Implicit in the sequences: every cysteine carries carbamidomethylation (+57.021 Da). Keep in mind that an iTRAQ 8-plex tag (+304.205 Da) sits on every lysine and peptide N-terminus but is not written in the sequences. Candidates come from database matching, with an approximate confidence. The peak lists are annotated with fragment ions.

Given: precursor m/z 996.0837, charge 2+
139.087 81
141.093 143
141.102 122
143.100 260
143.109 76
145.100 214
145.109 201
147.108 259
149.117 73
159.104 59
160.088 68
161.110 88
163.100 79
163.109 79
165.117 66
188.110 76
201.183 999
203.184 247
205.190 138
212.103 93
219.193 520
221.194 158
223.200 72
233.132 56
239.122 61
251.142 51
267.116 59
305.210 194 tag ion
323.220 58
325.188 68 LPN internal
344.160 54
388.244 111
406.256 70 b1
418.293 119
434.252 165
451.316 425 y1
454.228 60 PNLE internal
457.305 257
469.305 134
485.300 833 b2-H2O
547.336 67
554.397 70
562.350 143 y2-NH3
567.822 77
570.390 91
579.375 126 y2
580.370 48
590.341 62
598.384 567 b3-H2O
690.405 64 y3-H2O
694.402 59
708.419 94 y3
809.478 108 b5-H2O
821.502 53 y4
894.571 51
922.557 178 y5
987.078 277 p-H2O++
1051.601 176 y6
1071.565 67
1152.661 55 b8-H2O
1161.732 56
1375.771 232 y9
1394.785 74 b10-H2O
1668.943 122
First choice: TPLPNLETLEQK (99%)
PTMs: only the fixed ones; Elemental formula: C75[13C]14H151N21[15N]2O27; Precursor mass error: -1.6 ppm; Bond coverage: 8 of 11; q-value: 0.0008; Protein match: Large ribosomal subunit protein uL13 (rplM, B0JY35); Location: 4-15; Neutral mass: 1990.153 Da

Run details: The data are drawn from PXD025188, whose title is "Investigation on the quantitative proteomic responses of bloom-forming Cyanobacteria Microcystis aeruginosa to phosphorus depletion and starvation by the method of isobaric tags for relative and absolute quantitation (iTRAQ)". Sample: Microcystis aeruginosa. The sample: strain: FACHB-905; material: cells; medium: BG-11 with varied phosphorus; time: 7 days; mixed conditions: phosphorus 5.4 mg/L (2 replicates), 0.054 mg/L (3 replicates), 0 mg/L (3 replicates); fraction: SCX fraction 5. Proteolysis was carried out with trypsin. The fragmentation method was HCD, and the measurements were made on Q Exactive HF.